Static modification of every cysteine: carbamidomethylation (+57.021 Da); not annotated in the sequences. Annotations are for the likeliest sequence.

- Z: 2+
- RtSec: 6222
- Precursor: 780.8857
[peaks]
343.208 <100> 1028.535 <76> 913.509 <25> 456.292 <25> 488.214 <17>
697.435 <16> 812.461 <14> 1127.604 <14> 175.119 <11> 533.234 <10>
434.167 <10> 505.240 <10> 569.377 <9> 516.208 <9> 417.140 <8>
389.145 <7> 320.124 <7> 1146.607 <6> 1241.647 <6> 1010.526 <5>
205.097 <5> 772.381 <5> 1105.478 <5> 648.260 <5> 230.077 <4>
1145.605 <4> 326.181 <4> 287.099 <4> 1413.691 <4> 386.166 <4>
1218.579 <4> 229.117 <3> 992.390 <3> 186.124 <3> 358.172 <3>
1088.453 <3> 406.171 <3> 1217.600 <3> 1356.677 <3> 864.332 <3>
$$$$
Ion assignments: y1 +R (175.119) | y3 +PA (343.208) | y4 +I (456.292) | y5 +I (569.377) | y6 +Q (697.435) | y7 +D (812.461) | y8 +T (913.509) | y9 +D (1028.535) | y10 +V (1127.604) | y11 +N (1241.647) | y12 +D (1356.677) | y13 +G (1413.691) | b2 +FG (205.097) | b3 +D (320.124) | b4 +N (434.167) | b5 +V (533.234) | b6 +D (648.260) | b8 +TD (864.332) | b9 +Q (992.390) | b10 +I (1105.478) | y3-NH3 (326.181) | y9-H2O (1010.526) | b4-NH3 (417.140) | b5-NH3 (516.208) | b10-NH3 (1088.453) | a4 (406.171) | a5 (505.240) | int DN (230.077) | int GDN (287.099) | int GDNV (386.166)
Top hit: FGDNVDTDQIIPAR
Match confidence: confident
Chemical formula: C67H105N19O24; Theoretical neutral mass: 1559.7580 Da; Bond coverage: 12 of 13

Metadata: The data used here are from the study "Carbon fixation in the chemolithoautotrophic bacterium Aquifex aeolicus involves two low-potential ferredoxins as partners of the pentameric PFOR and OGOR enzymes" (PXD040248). The sample was prepared from Aquifex aeolicus. Recorded for this sample: strain: VF5; material: cells; medium: SME mineral medium with thiosulfate under H2/CO2; time: late exponential phase; extract: total protein extract (5% SDS), S-Trap digestion. Digest: trypsin. The mass spectrometer used was Q Exactive, with HCD as the fragmentation method.